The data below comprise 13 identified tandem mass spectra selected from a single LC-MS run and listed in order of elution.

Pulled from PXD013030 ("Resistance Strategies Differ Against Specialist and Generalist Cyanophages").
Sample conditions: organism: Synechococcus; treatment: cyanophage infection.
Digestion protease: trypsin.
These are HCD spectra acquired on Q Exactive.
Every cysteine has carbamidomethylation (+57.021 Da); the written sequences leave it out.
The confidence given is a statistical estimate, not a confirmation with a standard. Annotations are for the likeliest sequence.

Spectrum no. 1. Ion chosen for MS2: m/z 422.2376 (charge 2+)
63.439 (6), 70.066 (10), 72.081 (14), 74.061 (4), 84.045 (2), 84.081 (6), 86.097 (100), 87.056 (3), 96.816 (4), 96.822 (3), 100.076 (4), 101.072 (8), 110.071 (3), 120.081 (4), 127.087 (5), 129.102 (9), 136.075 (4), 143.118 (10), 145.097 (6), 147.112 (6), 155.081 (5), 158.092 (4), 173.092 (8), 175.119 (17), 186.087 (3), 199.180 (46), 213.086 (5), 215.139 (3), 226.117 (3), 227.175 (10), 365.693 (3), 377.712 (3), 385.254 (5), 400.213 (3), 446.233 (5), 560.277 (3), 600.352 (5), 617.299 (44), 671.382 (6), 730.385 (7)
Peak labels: 175.119 [y1 +R]; 446.233 [y4 +AAE]; 560.277 [y5 +N]; 617.299 [y6 +G]; 730.385 [y7 +L]; 365.693 [y7 2+]; 227.175 [b2 +LL]; 158.092 [y1-NH3]; 199.180 [a2]; 186.087 [NA internal]; 84.045 [imm. E-H2O]; 86.097 [imm. L/I]; 87.056 [imm. N]
Leading candidate: LLGNAAER (prob. 99%)
Monoisotopic mass: 842.4610 Da
Precursor error: -0.4 ppm
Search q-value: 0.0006
Measured neutral mass: 842.461 Da

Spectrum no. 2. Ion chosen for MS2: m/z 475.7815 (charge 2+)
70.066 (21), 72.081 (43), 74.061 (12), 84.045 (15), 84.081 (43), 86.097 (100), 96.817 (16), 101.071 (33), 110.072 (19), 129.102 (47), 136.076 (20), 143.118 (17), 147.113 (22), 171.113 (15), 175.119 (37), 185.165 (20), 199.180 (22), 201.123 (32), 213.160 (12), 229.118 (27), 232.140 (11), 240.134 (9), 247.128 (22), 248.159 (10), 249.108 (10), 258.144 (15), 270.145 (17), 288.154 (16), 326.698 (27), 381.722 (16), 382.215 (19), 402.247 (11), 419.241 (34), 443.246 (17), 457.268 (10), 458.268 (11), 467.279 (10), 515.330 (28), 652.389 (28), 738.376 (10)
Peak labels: 175.119 [y1 +R]; 402.247 [y3 +QV]; 515.330 [y4 +L]; 652.389 [y5 +H]; 326.698 [y5 2+]; 419.241 [y7 2+ +GQ]; 171.113 [b2 +LG]; 382.215 [y6-NH3 2+]; 143.118 [a2]; 72.081 [imm. V]; 84.045 [imm. Q-NH3]; 86.097 [imm. L/I]; 101.071 [imm. Q]; 110.072 [imm. H]
Leading candidate: LGQHLQVR (prob. 99%)
Monoisotopic mass: 949.5457 Da
Precursor error: +2.8 ppm
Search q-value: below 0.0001
Measured neutral mass: 949.548 Da

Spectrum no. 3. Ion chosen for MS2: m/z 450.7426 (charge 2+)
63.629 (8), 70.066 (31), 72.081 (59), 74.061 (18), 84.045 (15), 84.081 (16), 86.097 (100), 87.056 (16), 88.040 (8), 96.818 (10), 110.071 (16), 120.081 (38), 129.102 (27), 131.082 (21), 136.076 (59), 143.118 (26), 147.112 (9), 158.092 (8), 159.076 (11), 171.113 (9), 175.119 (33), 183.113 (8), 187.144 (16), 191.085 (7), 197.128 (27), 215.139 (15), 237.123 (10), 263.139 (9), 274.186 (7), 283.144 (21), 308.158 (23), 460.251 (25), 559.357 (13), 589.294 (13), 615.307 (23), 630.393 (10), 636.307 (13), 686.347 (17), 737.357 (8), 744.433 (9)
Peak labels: 175.119 [y1 +R]; 274.186 [y2 +V]; 615.307 [y5 +PDE]; 308.158 [y5 2+]; 686.347 [y6 +A]; 215.139 [b2 +LT]; 158.092 [y1-NH3]; 197.128 [b2-H2O]; 187.144 [a2]; 70.066 [imm. P]; 72.081 [imm. V]; 74.061 [imm. T]; 84.045 [imm. E-H2O]; 86.097 [imm. L/I]; 88.040 [imm. D]
Leading candidate: LTAPDEVR (prob. 95%)
Monoisotopic mass: 899.4712 Da
Precursor error: -0.7 ppm
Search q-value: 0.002
Measured neutral mass: 899.471 Da

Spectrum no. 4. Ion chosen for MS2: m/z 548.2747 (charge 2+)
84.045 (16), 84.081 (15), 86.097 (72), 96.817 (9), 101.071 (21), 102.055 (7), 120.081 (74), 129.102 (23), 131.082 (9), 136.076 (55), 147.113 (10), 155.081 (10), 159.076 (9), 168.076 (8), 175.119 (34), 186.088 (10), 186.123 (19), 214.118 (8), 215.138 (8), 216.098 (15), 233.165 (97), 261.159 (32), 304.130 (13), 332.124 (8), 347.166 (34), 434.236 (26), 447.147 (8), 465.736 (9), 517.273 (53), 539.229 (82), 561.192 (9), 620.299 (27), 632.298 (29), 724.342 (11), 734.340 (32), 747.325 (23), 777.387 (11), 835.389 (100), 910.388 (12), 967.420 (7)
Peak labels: 175.119 [y1 +R]; 434.236 [y4 +ATS]; 620.299 [y6 +AD]; 734.340 [y7 +N]; 835.389 [y8 +T]; 261.159 [b2 +FL]; 465.736 [y9-H2O 2+]; 233.165 [a2]; 215.138 [LT internal]; 216.098 [TN internal]; 86.097 [imm. L/I]; 120.081 [imm. F]
Leading candidate: FLTNADATSR (prob. 99%)
Monoisotopic mass: 1094.5356 Da
Precursor error: -0.7 ppm
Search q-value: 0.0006
Measured neutral mass: 1094.535 Da
Another precursor seems to contribute: QGYDDGLGDR, charge 2, m/z 548.24; its peaks: 186.088 [b2]; 347.166 [y3]; 517.273 [y5]; 632.298 [y6]; 747.325 [y7]; 910.388 [y8]

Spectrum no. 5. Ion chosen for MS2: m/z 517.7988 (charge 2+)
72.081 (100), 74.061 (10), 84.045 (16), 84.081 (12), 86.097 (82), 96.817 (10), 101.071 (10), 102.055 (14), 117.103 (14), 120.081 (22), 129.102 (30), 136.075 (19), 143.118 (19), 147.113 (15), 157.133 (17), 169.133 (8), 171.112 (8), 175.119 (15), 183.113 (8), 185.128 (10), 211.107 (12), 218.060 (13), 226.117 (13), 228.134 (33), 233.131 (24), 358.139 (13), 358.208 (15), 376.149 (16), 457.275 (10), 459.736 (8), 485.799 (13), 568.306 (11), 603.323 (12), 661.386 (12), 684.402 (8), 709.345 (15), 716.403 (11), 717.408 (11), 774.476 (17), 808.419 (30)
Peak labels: 147.113 [y1 +K]; 661.386 [y6]; 774.476 [y7 +L]; 129.102 [y1-H2O]; 233.131 [a2]; 485.799 [p-CH4SO 2+]; 74.061 [imm. T]; 84.081 [imm. K-NH3]; 86.097 [imm. L/I]
Leading candidate: M[Oxidation]LLDLTGKK (prob. 90%)
Monoisotopic mass: 1033.5842 Da
Precursor error: -1.1 ppm
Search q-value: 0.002
Measured neutral mass: 1033.583 Da

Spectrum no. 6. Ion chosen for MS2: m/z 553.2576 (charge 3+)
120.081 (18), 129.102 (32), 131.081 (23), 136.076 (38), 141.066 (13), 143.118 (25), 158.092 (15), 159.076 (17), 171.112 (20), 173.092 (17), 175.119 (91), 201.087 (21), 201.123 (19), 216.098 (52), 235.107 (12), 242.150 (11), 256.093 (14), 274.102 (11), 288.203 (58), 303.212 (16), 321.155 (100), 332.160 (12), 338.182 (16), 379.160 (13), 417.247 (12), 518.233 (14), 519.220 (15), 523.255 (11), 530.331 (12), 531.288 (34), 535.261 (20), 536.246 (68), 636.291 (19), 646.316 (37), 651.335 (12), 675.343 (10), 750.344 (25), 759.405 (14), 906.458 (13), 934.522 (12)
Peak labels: 175.119 [y1 +R]; 288.203 [y2 +L]; 531.288 [y5 +GAD]; 646.316 [y6 +D]; 759.405 [y7 +L]; 636.291 [y11 2+]; 750.344 [y13 2+ +DL]; 159.076 [b2 +GT]; 274.102 [b3 +D]; 158.092 [y1-NH3]; 141.066 [b2-H2O]; 256.093 [b3-H2O]; 131.081 [a2]; 338.182 [LSH internal]
Leading candidate: GTDLSHCQLDGADLR (prob. 99%)
Monoisotopic mass: 1656.7526 Da
Precursor error: -1.0 ppm
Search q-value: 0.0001
Measured neutral mass: 1656.751 Da

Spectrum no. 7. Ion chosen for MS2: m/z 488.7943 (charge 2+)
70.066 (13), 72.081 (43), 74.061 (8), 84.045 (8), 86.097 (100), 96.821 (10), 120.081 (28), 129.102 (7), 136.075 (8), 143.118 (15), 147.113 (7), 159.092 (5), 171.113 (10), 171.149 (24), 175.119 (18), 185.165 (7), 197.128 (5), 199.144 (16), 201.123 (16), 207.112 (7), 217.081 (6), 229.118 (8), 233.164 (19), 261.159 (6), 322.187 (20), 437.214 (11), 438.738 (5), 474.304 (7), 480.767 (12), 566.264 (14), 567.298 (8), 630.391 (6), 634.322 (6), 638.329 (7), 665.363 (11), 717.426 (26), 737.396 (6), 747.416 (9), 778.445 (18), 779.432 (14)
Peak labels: 175.119 [y1 +R]; 665.363 [y5]; 778.445 [y6 +L]; 199.144 [b2 +VV]; 171.149 [a2]; 201.123 [ID-CO internal]; 229.118 [ID internal]; 72.081 [imm. V]; 86.097 [imm. L/I]; 136.075 [imm. Y]
Leading candidate: VVLVYIDR (prob. 90%)
Monoisotopic mass: 975.5753 Da
Precursor error: -1.3 ppm
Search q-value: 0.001
Measured neutral mass: 975.574 Da

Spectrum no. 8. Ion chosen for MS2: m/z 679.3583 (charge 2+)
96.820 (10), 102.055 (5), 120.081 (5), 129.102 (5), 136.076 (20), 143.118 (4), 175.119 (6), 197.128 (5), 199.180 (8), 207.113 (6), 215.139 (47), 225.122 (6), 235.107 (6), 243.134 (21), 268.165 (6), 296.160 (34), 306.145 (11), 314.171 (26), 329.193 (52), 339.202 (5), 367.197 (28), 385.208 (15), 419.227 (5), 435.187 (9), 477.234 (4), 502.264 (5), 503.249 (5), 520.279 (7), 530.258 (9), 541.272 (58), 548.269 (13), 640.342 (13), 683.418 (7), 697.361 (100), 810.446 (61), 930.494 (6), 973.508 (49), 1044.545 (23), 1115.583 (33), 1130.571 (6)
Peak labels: 175.119 [y1 +R]; 329.193 [y3 +GP]; 541.272 [y5 +PD]; 640.342 [y6 +V]; 697.361 [y7 +G]; 810.446 [y8 +L]; 973.508 [y9 +Y]; 1044.545 [y10 +A]; 1115.583 [y11 +A]; 243.134 [b2 +EI]; 314.171 [b3 +A]; 385.208 [b4 +A]; 548.269 [b5 +Y]; 225.122 [b2-H2O]; 296.160 [b3-H2O]; 367.197 [b4-H2O]; 530.258 [b5-H2O]; 102.055 [a1]; 215.139 [a2]; 520.279 [a5]; 197.128 [VP internal]; 207.113 [AY-CO internal]; 235.107 [AY internal]; 306.145 [AAY internal]; 419.227 [IAAY internal]; 136.076 [imm. Y]
Leading candidate: EIAAYLGVPDGPR (prob. 99%)
Monoisotopic mass: 1356.7038 Da
Precursor error: -1.3 ppm
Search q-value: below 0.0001
Measured neutral mass: 1356.702 Da

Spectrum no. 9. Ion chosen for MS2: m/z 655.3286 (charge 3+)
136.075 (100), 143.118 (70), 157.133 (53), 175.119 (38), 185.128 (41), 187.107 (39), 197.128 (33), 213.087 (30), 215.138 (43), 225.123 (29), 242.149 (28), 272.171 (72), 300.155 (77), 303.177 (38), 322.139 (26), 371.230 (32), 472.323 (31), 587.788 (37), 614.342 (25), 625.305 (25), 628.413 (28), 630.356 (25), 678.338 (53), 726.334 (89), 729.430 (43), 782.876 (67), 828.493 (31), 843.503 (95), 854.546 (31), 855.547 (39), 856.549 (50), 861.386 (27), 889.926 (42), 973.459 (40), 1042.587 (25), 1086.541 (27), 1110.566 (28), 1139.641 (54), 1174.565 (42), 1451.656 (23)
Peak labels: 175.119 [y1 +R]; 678.338 [y5]; 1174.565 [y10]; 587.788 [y10 2+]; 242.149 [b2 +LQ]; 614.342 [y5-CH4SO]; 1110.566 [y10-CH4SO]; 225.123 [b2-NH3]; 136.075 [imm. Y]
Leading candidate: LQSIGYQPDGNLWM[Oxidation]VAR (prob. 90%)
Monoisotopic mass: 1962.9622 Da
Precursor error: +0.9 ppm
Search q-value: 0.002
Measured neutral mass: 1962.964 Da

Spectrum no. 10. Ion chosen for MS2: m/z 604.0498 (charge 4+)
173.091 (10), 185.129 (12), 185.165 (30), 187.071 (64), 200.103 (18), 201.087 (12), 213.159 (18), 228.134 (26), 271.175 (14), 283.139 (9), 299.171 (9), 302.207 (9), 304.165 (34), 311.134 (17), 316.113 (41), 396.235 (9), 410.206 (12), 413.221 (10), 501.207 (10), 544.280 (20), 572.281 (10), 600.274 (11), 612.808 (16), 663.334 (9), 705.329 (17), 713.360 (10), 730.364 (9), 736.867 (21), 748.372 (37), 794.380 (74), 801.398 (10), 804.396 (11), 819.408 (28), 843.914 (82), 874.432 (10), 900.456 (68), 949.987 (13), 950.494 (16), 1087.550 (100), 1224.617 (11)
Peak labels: 413.221 [y3 +HTR]; 705.329 [y5 +YE]; 804.396 [y6 +V]; 1087.550 [y9 +PSV]; 544.280 [y9 2+]; 1224.617 [y10 +H]; 612.808 [y10 2+]; 663.334 [y11 2+ +T]; 736.867 [y12 2+ +F]; 794.380 [y13 2+ +D]; 843.914 [y14 2+ +V]; 900.456 [y15 2+ +L]; 949.987 [y16 2+ +V]; 187.071 [b2 +DA]; 316.113 [b3 +E]; 173.091 [AE-CO internal]; 185.165 [VL-CO internal]; 200.103 [AGA internal]; 201.087 [AE internal]; 213.159 [VL internal]; 228.134 [GAV internal]; 299.171 [AGAV internal]; 501.207 [DFTH internal]; 950.494 [y16 2+ 13C]
Leading candidate: DAEAGAVLVDFTHPSVVYEHTR (prob. 99%)
Monoisotopic mass: 2412.1710 Da
Precursor error: -0.4 ppm
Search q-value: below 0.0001
Measured neutral mass: 2412.170 Da

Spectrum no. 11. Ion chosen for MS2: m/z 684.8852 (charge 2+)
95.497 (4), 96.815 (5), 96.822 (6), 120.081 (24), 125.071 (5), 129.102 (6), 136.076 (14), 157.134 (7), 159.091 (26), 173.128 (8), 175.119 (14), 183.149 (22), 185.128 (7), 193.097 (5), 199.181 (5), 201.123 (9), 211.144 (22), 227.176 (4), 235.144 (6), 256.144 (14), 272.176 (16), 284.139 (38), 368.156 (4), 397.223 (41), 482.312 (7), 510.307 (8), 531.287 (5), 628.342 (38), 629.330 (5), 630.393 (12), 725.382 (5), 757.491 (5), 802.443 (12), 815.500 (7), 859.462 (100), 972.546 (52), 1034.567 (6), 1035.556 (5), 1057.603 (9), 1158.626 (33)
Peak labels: 175.119 [y1 +R]; 630.393 [y5]; 802.443 [y7 +GD]; 859.462 [y8 +G]; 972.546 [y9 +I]; 1158.626 [y10 +W]; 628.342 [y11 2+ +P]; 211.144 [b2 +LP]; 397.223 [b3 +W]; 510.307 [b4 +I]; 183.149 [a2]; 482.312 [a4]; 256.144 [PW-CO internal]; 284.139 [PW internal]; 159.091 [imm. W]
Leading candidate: LPWIGGDLQTLR (prob. 99%)
Monoisotopic mass: 1367.7561 Da
Precursor error: -0.2 ppm
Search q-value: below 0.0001
Measured neutral mass: 1367.756 Da

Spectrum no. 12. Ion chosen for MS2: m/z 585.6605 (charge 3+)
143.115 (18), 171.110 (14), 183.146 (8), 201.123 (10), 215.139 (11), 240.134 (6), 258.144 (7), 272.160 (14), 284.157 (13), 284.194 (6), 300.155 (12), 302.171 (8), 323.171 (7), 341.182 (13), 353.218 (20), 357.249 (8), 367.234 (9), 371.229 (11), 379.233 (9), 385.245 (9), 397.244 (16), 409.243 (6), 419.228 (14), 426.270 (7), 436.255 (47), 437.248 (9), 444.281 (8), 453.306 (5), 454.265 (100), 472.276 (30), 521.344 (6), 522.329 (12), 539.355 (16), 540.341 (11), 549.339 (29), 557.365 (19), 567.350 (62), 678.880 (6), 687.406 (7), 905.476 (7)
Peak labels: 687.406 [y7]; 905.476 [y9 +AM[Oxidation]]; 678.880 [y14 2+]; 300.155 [b3 +GIE]; 258.144 [y2-H2O]; 371.229 [y3-H2O]; 272.160 [a3]
Leading candidate: GIEVPIAAVAM[Oxidation]GAAVIEK (prob. 90%)
Monoisotopic mass: 1753.9648 Da
Precursor error: -2.9 ppm
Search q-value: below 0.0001
Measured neutral mass: 1753.960 Da

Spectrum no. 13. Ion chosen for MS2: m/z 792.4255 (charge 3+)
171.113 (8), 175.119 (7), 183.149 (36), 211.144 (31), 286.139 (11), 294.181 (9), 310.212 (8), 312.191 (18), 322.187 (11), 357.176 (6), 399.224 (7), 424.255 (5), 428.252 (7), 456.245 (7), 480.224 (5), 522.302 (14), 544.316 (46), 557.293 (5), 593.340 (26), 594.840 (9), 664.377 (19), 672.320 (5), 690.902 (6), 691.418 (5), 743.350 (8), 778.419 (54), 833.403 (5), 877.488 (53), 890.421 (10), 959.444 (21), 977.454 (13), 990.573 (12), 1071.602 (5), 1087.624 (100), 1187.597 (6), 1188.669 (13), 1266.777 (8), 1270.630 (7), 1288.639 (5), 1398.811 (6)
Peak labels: 175.119 [y1 +R]; 322.187 [y2 +F]; 522.302 [y4 +SI]; 593.340 [y5 +A]; 664.377 [y6 +A]; 778.419 [y7 +N]; 877.488 [y8 +V]; 990.573 [y9 +I]; 1087.624 [y10 +P]; 544.316 [y10 2+]; 1188.669 [y11 +T]; 594.840 [y11 2+]; 1398.811 [y13 +PL]; 171.113 [b2 +VA]; 286.139 [b3 +D]; 456.245 [b5 +GL]; 557.293 [b6 +T]; 672.320 [b7 +D]; 743.350 [b8 +A]; 890.421 [b9 +F]; 977.454 [b10 +S]; 1187.597 [b12 +PL]; 1288.639 [b13 +T]; 690.902 [y13-H2O 2+]; 959.444 [b10-H2O]; 1270.630 [b13-H2O]; 428.252 [a5]; 183.149 [PL-CO internal]; 211.144 [PL internal]; 294.181 [PLT-H2O internal]; 310.212 [PIV internal]; 312.191 [PLT internal]; 357.176 [ADGL internal]; 399.224 [SPLT internal]; 424.255 [PIVN internal]
Leading candidate: VADGLTDAFSPLTPIVNAASIFR (prob. 99%)
Monoisotopic mass: 2374.2533 Da
Precursor error: +0.6 ppm
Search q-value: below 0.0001
Measured neutral mass: 2374.255 Da